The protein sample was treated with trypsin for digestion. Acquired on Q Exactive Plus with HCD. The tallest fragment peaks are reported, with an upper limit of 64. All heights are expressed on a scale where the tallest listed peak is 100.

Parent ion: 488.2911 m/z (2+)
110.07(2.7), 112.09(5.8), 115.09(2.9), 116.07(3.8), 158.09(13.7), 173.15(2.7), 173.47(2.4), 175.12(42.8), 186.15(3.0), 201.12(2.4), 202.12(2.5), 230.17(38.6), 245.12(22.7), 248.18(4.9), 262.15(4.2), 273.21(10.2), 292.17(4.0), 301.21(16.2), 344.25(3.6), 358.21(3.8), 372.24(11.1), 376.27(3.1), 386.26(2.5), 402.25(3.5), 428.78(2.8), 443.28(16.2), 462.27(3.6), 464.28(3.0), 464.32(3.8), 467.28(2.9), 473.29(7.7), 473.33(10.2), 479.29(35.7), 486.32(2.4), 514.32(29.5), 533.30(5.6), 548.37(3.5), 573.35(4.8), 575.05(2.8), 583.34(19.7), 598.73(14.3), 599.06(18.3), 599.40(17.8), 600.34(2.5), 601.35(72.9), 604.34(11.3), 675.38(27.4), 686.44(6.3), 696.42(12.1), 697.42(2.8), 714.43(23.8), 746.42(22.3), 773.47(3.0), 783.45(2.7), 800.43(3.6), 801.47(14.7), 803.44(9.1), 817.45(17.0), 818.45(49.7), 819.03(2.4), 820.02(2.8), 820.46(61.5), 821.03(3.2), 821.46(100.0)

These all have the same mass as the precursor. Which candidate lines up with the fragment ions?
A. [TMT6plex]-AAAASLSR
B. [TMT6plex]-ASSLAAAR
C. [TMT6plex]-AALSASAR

A ([TMT6plex]-AAAASLSR).

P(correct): 99%
Fragment ions:
601.35 → b5
175.12 → y1
230.17 → tag ion
479.29 → p-H2O++
514.32 → b4
675.38 → y7
714.43 → b6
245.12 → y2-NH3
583.34 → b5-H2O
443.28 → b3
301.21 → b1
801.47 → b7
158.09 → y1-NH3
696.42 → b6-H2O
604.34 → y6
372.24 → b2
273.21 → a1
686.44 → a6
112.09 → imm. R-NH3
533.30 → y5
573.35 → a5
262.15 → y2
358.21 → y3-NH3
344.25 → a2
462.27 → y4
773.47 → a7
783.45 → b7-H2O
201.12 → internal SL
486.32 → a4